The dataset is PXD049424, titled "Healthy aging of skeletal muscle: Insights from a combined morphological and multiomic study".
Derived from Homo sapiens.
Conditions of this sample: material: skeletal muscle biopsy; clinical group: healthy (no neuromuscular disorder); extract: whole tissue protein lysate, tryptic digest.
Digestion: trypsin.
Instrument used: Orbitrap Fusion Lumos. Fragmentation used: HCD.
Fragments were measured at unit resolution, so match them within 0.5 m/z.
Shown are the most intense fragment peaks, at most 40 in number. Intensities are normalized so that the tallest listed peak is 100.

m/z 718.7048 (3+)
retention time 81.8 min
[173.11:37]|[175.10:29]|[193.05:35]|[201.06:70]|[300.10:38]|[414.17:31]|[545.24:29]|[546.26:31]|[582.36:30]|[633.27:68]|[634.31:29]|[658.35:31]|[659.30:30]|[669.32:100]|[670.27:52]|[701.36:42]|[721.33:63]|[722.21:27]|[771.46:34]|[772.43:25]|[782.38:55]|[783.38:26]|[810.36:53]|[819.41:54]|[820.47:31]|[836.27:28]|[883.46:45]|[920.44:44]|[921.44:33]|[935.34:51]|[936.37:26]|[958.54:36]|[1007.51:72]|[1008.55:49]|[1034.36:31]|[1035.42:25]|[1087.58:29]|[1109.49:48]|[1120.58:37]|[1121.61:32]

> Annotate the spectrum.
y1 at 175.10, y5 at 633.27, y7 at 819.41, y8 at 920.44, y9 at 1007.51, y10 at 1120.58, b2 at 201.06, b3 at 300.10, b6 at 721.33, b7 at 836.27, b8 at 935.34, b9 at 1034.36, b15^2 at 810.36, a2 at 173.11, y5 M+1 at 634.31, b6 M+1 at 722.21, y7 M+1 at 820.47, y8 M+1 at 921.44, b8 M+1 at 936.37, y9 M+1 at 1008.55, b9 M+1 at 1035.42, y10 M+1 at 1121.61

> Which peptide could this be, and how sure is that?
1) AEVEEYDVVISTVSPTFIR [confident, 99%]

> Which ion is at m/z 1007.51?
The ion y9 accounts for m/z 1007.51: the last 9 residues (STVSPTFIR), charge 1+.

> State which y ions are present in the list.
y1, y5, y7, y8, y9 and y10.

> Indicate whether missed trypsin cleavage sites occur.
Missed cleavages: none.

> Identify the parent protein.
Dehydrogenase/reductase SDR family member 7C (DHRS7C, A6NNS2), residues 208 to 226.